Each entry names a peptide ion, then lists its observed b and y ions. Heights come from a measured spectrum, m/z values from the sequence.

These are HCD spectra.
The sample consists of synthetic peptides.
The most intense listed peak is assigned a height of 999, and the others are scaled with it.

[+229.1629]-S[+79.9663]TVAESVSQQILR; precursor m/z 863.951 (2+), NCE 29
• 175.119, Intensität 839 [y1]
• 288.203, Intensität 200 [y2]
• 397.169, Intensität 999 [b1]
• 401.287, Intensität 180 [y3]
• 498.216, Intensität 80 [b2]
• 529.346, Intensität 180 [y4]
• 597.285, Intensität 460 [b3]
• 657.404, Intensität 140 [y5]
• 668.322, Intensität 400 [b4]
• 744.436, Intensität 539 [y6]
• 797.364, Intensität 410 [b5]
• 843.505, Intensität 230 [y7]
• 884.396, Intensität 90 [b6]
• 930.537, Intensität 929 [y8]
• 983.465, Intensität 80 [b7]
• 1059.579, Intensität 589 [y9]
• 1130.616, Intensität 999 [y10]
• 1229.685, Intensität 400 [y11]
• 1326.614, Intensität 90 [b10]
• 1330.733, Intensität 729 [y12]
• 1439.698, Intensität 90 [b11]
• 1552.782, Intensität 180 [b12]

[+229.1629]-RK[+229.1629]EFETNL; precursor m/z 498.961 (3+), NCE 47
• 132.102, Intensität 999 [y1]
• 193.639, Intensität 187 [b1++]
• 246.145, Intensität 125 [y2]
• 372.268, Intensität 203 [b2++]
• 386.271, Intensität 593 [b1]
• 436.790, Intensität 921 [b3++]
• 510.324, Intensität 406 [b4++]
• 555.306, Intensität 62 [y7++]
• 574.845, Intensität 858 [b5++]
• 625.369, Intensität 219 [b6++]
• 682.390, Intensität 125 [b7++]
• 1109.604, Intensität 47 [y7]

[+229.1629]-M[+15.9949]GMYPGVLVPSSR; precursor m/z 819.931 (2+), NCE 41
• 175.119, Intensität 749 [y1]
• 262.151, Intensität 170 [y2]
• 349.183, Intensität 40 [y3]
• 377.206, Intensität 50 [b1]
• 434.227, Intensität 60 [b2]
• 446.236, Intensität 999 [y4]
• 456.269, Intensität 10 [y9++]
• 545.304, Intensität 240 [y5]
• 565.268, Intensität 190 [b3]
• 658.388, Intensität 210 [y6]
• 728.331, Intensität 200 [b4]
• 757.457, Intensität 70 [y7]
• 814.478, Intensität 140 [y8]
• 882.405, Intensität 130 [b6]
• 911.531, Intensität 759 [y9]
• 981.474, Intensität 90 [b7]
• 1074.594, Intensität 210 [y10]
• 1094.558, Intensität 30 [b8]
• 1205.635, Intensität 40 [y11]
• 1262.656, Intensität 170 [y12]

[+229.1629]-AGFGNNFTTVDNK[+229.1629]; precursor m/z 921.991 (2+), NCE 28
• 301.207, Intensität 210 [b1]
• 358.229, Intensität 100 [b2]
• 376.276, Intensität 130 [y1]
• 490.319, Intensität 999 [y2]
• 505.297, Intensität 160 [b3]
• 562.319, Intensität 60 [b4]
• 605.346, Intensität 220 [y3]
• 676.362, Intensität 100 [b5]
• 704.414, Intensität 90 [y4]
• 790.405, Intensität 110 [b6]
• 805.462, Intensität 120 [y5]
• 906.509, Intensität 130 [y6]
• 937.473, Intensität 120 [b7]
• 1038.521, Intensität 70 [b8]
• 1053.578, Intensität 60 [y7]
• 1139.568, Intensität 60 [b9]
• 1167.621, Intensität 40 [y8]
• 1238.637, Intensität 70 [b10]
• 1281.664, Intensität 30 [y9]
• 1338.685, Intensität 60 [y10]
• 1353.664, Intensität 300 [b11]
• 1467.707, Intensität 30 [b12]
• 1542.775, Intensität 60 [y12]

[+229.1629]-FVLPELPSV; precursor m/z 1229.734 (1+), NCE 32
• 205.118, Intensität 10 [y2]
• 302.171, Intensität 160 [y3]
• 377.239, Intensität 320 [b1]
• 415.255, Intensität 40 [y4]
• 476.307, Intensität 779 [b2]
• 589.391, Intensität 999 [b3]
• 641.350, Intensität 60 [y6]
• 686.444, Intensität 20 [b4]
• 754.435, Intensität 20 [y7]
• 815.486, Intensität 500 [b5]
• 928.570, Intensität 280 [b6]
• 1112.655, Intensität 10 [b8]

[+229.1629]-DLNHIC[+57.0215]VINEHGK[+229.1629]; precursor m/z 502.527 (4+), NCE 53
• 285.682, Intensität 180 [y3++]
• 345.197, Intensität 999 [b1]
• 355.195, Intensität 500 [b4++]
• 376.276, Intensität 160 [y1]
• 411.737, Intensität 60 [b5++]
• 433.297, Intensität 749 [y2]
• 458.281, Intensität 360 [b2]
• 491.753, Intensität 40 [b6++]
• 570.356, Intensität 90 [y3]
• 572.324, Intensität 859 [b3]
• 699.399, Intensität 20 [y4]
• 709.383, Intensität 180 [b4]
• 813.442, Intensität 20 [y5]
• 822.467, Intensität 10 [b5]

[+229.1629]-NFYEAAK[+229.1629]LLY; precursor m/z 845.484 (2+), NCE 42
• 182.081, Intensität 10 [y1]
• 295.165, Intensität 10 [y2]
• 344.213, Intensität 999 [b1]
• 491.282, Intensität 729 [b2]
• 641.863, Intensität 799 [b7++]
• 654.345, Intensität 480 [b3]
• 698.405, Intensität 260 [b8++]
• 754.948, Intensität 80 [b9++]
• 765.507, Intensität 200 [y4]
• 783.387, Intensität 949 [b4]
• 836.544, Intensität 160 [y5]
• 854.425, Intensität 689 [b5]
• 907.581, Intensität 150 [y6]
• 925.462, Intensität 529 [b6]
• 1036.624, Intensität 100 [y7]
• 1199.687, Intensität 80 [y8]
• 1346.756, Intensität 40 [y9]

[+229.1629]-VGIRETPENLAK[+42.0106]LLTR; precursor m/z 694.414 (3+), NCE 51
• 175.119, Intensität 999 [y1]
• 276.167, Intensität 180 [y2]
• 328.226, Intensität 180 [b4++]
• 329.239, Intensität 450 [b1]
• 386.260, Intensität 909 [b2]
• 389.251, Intensität 170 [y3]
• 392.748, Intensität 60 [b5++]
• 443.271, Intensität 100 [b6++]
• 499.344, Intensität 480 [b3]
• 502.335, Intensität 160 [y4]
• 556.319, Intensität 340 [b8++]
• 613.341, Intensität 609 [b9++]
• 655.445, Intensität 40 [b4]
• 669.883, Intensität 110 [b10++]
• 672.440, Intensität 150 [y5]
• 705.401, Intensität 70 [b11++]
• 713.899, Intensität 70 [y12++]
• 743.477, Intensität 220 [y6]
• 856.561, Intensität 60 [y7]
• 970.604, Intensität 80 [y8]
• 1099.647, Intensität 40 [y9]
• 1111.631, Intensität 90 [b8]
• 1196.700, Intensität 110 [y10]
• 1225.674, Intensität 110 [b9]
• 1426.790, Intensität 70 [y12]

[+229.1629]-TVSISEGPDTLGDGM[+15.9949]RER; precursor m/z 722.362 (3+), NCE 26
• 175.119, Intensität 166 [y1]
• 331.218, Intensität 55 [b1]
• 332.663, Intensität 999 [y5++]
• 525.753, Intensität 666 [y9++]
• 630.402, Intensität 111 [b4]
• 660.304, Intensität 389 [y12++]
• 846.477, Intensität 278 [b6]
• 868.399, Intensität 55 [y16++]
• 903.498, Intensität 55 [b7]
• 917.934, Intensität 55 [y17++]
• 995.983, Intensität 111 [b17++]
• 1115.578, Intensität 222 [b9]
• 1501.758, Intensität 166 [b13]